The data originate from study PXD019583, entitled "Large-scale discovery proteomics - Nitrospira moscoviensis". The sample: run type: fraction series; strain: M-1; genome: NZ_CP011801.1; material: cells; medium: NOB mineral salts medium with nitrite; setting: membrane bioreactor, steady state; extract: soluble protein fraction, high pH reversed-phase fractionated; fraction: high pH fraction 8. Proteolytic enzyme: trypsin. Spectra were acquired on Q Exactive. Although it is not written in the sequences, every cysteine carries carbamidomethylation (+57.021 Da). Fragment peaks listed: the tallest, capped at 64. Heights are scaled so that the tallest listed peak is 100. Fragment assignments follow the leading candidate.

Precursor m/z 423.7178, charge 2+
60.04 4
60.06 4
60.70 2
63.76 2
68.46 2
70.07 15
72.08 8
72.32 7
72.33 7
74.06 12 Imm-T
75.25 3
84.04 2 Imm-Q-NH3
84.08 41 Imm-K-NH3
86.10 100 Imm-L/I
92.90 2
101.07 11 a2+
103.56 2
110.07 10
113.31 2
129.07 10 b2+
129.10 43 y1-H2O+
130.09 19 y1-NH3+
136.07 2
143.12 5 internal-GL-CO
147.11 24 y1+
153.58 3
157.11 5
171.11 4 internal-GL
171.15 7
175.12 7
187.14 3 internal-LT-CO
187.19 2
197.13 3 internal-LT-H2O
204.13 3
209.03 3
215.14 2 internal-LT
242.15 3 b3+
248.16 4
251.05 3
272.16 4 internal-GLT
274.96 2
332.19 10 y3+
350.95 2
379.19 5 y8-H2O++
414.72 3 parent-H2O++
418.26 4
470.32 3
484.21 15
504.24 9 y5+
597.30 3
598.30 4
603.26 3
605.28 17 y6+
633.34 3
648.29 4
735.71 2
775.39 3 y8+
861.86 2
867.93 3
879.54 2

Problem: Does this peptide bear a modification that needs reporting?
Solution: No.

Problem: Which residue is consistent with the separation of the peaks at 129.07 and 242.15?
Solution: The gap comes to 113.08. The residue that fits is leucine or isoleucine (L/I), residue mass 113.08.

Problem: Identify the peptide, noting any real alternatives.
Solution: AGLTGDGQK (prob. 99%)

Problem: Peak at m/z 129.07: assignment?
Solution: Peak at m/z 129.07, assigned b2+: the first 2 residues (AG), charge 1+.

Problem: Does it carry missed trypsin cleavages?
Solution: None were missed.

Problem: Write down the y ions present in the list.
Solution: y1, y3, y5, y6 and y8.

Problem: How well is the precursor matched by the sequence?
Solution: The m/z calculates to 423.7194, so the error is -3.8 ppm.